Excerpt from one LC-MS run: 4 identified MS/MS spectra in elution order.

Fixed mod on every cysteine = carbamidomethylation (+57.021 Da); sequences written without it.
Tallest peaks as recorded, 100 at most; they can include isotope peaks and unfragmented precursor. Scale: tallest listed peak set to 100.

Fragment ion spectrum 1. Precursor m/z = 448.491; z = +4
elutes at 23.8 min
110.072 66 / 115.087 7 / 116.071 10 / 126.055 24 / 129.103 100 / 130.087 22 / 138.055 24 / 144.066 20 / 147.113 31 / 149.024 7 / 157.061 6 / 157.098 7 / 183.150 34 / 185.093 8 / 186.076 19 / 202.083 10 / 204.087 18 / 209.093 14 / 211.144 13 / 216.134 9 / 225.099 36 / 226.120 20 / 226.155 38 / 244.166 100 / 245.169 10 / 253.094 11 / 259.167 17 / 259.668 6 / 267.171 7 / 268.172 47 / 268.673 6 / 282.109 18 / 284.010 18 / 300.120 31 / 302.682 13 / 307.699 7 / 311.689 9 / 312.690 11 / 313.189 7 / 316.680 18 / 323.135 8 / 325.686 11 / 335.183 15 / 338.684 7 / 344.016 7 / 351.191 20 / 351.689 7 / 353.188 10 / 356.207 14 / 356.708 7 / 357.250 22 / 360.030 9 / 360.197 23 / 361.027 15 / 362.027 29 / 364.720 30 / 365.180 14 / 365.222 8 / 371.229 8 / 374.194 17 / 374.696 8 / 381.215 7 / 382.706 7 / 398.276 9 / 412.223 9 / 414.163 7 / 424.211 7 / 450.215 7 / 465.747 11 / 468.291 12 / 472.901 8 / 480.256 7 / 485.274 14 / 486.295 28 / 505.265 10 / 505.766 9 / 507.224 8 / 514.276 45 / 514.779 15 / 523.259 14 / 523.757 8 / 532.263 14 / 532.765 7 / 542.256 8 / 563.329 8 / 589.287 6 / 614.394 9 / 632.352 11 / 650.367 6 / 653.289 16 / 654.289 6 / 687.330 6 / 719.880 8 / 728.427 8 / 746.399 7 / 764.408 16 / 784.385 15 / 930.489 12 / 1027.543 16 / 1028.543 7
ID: HSKPISNPSDNKELPK
Est. probability: 0.99
Molecular formula: C77H127N23O26
Calculated mass: 1789.9323 Da
Organism: Homo sapiens
Observed mass: 1789.935 Da
Stretches of unproven order: H1-S2, P4-I5, S9-D10
Peak identities: 147.113 y1, 244.166 y2, 357.250 y3, 486.295 y4, 614.394 y5, 307.699 y5^2, 728.427 y6, 364.720 y6^2, 930.489 y8, 465.747 y8^2, 1027.543 y9, 514.276 y9^2, 719.880 y13^2, 480.256 y13^3, 225.099 b2, 353.188 b3, 563.329 b5, 650.367 b6, 325.686 b6^2, 764.408 b7, 382.706 b7^2, 532.263 b10^2, 589.287 b11^2, 129.103 y1-H2O, 130.087 y1-NH3, 226.155 y2-H2O, 356.207 y6-NH3^2, 505.265 y9-H2O^2, 335.183 b3-H2O, 632.352 b6-H2O, 316.680 b6-H2O^2, 746.399 b7-H2O, 374.194 b7-NH3^2, 523.259 b10-H2O^2, 157.098 PS-CO internal, 183.150 PI-CO internal, 185.093 PS internal, 202.083 SN internal, 211.144 PI internal, 216.134 SK internal, 282.109 PSD-H2O internal, 300.120 PSD internal, 313.189 SKP internal, 371.229 KEL internal, 412.223 PISN internal, 414.163 NPSD internal, 485.274 NKEL internal, 542.256 PSDNK internal, 110.072 Imm-H, 245.169 y2 iso1, 356.708 y6-NH3^2 iso1, 365.222 y6^2 iso1, 374.696 b7-NH3^2 iso1, 505.766 y9-H2O^2 iso1, 514.779 y9^2 iso1, 523.757 b10-H2O^2 iso1, 532.765 b10^2 iso1, 1028.543 y9 iso1

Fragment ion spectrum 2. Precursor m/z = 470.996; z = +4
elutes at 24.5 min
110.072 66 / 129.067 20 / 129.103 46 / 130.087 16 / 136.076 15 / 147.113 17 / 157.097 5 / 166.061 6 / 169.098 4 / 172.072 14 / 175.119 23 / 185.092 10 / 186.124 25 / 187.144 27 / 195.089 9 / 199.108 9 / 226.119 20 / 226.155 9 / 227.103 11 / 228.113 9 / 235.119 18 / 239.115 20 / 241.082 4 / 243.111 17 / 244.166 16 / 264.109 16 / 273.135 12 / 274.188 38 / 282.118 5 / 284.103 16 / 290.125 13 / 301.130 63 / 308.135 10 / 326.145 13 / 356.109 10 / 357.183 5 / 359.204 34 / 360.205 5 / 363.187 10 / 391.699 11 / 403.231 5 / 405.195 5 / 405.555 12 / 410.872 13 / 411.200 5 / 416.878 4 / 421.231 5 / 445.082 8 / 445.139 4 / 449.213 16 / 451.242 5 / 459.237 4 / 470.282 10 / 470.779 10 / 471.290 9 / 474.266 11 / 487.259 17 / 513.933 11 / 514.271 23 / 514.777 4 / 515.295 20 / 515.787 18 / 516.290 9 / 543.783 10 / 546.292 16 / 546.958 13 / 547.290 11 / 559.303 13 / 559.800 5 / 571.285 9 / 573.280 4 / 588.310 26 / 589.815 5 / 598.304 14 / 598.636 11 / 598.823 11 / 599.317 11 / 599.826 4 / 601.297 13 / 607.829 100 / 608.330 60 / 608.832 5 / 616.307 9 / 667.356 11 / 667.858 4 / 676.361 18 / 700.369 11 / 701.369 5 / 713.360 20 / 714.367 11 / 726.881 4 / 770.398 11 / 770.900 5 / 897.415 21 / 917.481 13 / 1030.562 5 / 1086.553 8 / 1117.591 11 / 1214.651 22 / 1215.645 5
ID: AGNVSTHPSLSQRPGGSTK
Est. probability: 0.99
Molecular formula: C77H129N27O28
Calculated mass: 1879.9500 Da
Organism: Homo sapiens
Observed mass: 1879.955 Da
Stretches of unproven order: A1-G2, S11-R13, P14-T18
Peak identities: 147.113 y1, 546.292 y6, 917.481 y9, 1030.562 y10, 515.787 y10^2, 1117.591 y11, 559.303 y11^2, 1214.651 y12, 607.829 y12^2, 405.555 y12^3, 676.361 y13^2, 451.242 y13^3, 726.881 y14^2, 770.398 y15^2, 513.933 y15^3, 546.958 y16^3, 129.067 b2, 243.111 b3, 129.103 y1-H2O, 130.087 y1-NH3, 598.823 y12-H2O^2, 599.317 y12-NH3^2, 667.356 y13-H2O^2, 411.200 b5-H2O, 308.135 STH-H2O internal, 326.145 STH internal, 110.072 Imm-H, 516.290 y10^2 iso1, 547.290 y16^3 iso1, 559.800 y11^2 iso1, 608.330 y12^2 iso1, 608.832 y12^2 iso2, 667.858 y13-H2O^2 iso1, 770.900 y15^2 iso1, 1215.645 y12 iso1

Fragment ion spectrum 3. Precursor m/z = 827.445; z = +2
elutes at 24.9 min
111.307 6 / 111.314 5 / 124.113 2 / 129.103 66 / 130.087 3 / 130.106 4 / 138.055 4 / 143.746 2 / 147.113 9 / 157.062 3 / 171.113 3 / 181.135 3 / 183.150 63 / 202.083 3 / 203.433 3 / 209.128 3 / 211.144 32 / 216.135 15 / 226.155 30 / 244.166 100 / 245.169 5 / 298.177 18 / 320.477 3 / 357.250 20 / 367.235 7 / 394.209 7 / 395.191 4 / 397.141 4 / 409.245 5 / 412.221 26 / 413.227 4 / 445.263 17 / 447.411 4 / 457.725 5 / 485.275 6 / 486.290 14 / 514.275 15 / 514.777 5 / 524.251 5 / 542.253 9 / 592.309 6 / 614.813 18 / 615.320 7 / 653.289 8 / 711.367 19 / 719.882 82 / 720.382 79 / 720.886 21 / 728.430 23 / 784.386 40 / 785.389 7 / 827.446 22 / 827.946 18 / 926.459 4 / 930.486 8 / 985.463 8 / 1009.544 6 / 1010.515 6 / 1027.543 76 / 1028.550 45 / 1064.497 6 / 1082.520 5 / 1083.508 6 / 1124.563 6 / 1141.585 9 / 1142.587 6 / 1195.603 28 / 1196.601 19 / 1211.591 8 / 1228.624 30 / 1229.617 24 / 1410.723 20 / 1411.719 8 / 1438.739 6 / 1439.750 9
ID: SKPISNPSDNKELPK
Est. probability: 0.99
Molecular formula: C71H120N20O25
Calculated mass: 1652.8733 Da
Organism: Homo sapiens
Observed mass: 1652.875 Da
Stretches of unproven order: S1-K2, P3-I4, S8-D9, N10-K11
Peak identities: 147.113 y1, 244.166 y2, 357.250 y3, 486.290 y4, 728.430 y6, 930.486 y8, 1027.543 y9, 514.275 y9^2, 1141.585 y10, 1228.624 y11, 614.813 y11^2, 719.882 y13^2, 216.135 b2, 926.459 b9, 1410.723 b13, 129.103 y1-H2O, 130.087 y1-NH3, 226.155 y2-H2O, 1010.515 y9-NH3, 1124.563 y10-NH3, 1211.591 y11-NH3, 711.367 y13-NH3^2, 409.245 b4-NH3, 827.446 precursor^2, 183.150 PI-CO internal, 202.083 SN internal, 211.144 PI internal, 298.177 PIS internal, 412.221 PISN internal, 485.275 NKEL internal, 130.106 y1-H2O iso1, 245.169 y2 iso1, 413.227 PISN internal iso1, 514.777 y9^2 iso1, 615.320 y11^2 iso1, 720.382 y13^2 iso1, 720.886 y13^2 iso2, 827.946 precursor^2 iso1, 1028.550 y9 iso1, 1142.587 y10 iso1, 1229.617 y11 iso1, 1411.719 b13 iso1

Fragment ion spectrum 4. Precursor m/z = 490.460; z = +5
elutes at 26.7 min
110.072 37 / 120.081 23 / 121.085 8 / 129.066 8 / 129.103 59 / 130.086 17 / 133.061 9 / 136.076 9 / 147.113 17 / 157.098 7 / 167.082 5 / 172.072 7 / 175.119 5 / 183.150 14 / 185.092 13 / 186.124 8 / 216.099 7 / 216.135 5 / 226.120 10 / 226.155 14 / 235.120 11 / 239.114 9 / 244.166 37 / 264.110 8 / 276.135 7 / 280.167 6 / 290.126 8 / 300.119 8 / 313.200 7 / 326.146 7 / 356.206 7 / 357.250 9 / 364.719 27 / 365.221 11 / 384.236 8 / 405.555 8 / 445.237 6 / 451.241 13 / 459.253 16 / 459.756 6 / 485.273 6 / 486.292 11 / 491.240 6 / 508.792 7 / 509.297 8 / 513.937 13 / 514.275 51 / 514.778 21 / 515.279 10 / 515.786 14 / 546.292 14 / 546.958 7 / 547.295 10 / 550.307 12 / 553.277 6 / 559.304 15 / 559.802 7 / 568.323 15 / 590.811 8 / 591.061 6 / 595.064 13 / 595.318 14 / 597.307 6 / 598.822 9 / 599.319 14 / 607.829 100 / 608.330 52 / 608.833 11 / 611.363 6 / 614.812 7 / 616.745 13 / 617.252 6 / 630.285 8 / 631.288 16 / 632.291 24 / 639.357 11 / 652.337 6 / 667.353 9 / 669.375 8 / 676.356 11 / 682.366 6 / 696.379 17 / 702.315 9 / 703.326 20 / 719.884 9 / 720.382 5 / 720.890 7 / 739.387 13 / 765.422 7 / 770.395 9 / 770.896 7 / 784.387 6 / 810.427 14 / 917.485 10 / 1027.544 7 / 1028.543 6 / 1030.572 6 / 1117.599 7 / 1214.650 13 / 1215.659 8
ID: AGVRPSAGNVSTHPSLSQRPGGSTK
Est. probability: 0.99
Molecular formula: C101H170N36O35
Calculated mass: 2447.2629 Da
Organism: Homo sapiens
Observed mass: 2447.264 Da
Stretches of unproven order: A1-G2, V3-R4, P5-S6, S11-T12, S17-R19, G21-T24
Peak identities: 147.113 y1, 546.292 y6, 917.485 y9, 1030.572 y10, 1117.599 y11, 559.304 y11^2, 1214.650 y12, 607.829 y12^2, 405.555 y12^3, 676.356 y13^2, 451.241 y13^3, 770.395 y15^2, 513.937 y15^3, 546.958 y16^3, 129.066 b2, 384.236 b4, 568.323 b6, 639.357 b7, 696.379 b8, 810.427 b9, 667.353 b20^3, 129.103 y1-H2O, 130.086 y1-NH3, 598.822 y12-H2O^2, 599.319 y12-NH3^2, 550.307 b6-H2O, 611.363 a7, 216.099 SAG internal, 313.200 GVR internal, 326.146 STH internal, 110.072 Imm-H, 547.295 y16^3 iso1, 559.802 y11^2 iso1, 608.330 y12^2 iso1, 608.833 y12^2 iso2, 770.896 y15^2 iso1, 1215.659 y12 iso1

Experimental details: In terms of species, the sample is from Homo sapiens. The data were collected using HCD fragmentation.